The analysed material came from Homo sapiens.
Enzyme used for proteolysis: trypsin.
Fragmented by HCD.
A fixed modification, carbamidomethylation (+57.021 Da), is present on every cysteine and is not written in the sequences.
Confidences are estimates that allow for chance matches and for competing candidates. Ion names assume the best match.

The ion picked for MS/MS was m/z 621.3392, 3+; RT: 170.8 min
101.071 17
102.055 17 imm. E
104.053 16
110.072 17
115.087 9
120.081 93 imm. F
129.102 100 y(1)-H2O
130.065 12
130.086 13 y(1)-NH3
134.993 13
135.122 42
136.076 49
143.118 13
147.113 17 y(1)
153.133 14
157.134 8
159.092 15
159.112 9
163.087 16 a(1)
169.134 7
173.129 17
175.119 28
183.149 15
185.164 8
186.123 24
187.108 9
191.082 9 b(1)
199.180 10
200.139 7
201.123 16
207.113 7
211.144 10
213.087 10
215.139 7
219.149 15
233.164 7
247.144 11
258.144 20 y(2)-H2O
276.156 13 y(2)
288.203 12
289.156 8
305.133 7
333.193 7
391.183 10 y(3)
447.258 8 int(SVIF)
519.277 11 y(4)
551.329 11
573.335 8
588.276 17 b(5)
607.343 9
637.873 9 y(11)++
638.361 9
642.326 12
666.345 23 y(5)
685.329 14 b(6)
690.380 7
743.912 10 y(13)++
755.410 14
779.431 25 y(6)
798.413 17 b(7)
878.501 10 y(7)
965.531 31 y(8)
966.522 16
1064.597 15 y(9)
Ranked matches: {"(carb)-FGKPDPIVSVIFKDEK": "confident"}
Modified residues: carbamylation on the N-terminus | Chemical formula: C87H136N20O25 | Theoretical neutral mass: 1860.9986 Da | Precursor mass error: -1.5 ppm | Bonds covered: 13 of 15 | Protein match: Myoferlin (MYOF, Q9NZM1) | Position in protein: 17-32 | Protein's organism: Homo sapiens | Stretches of unproven order: G2-K3, P4-D5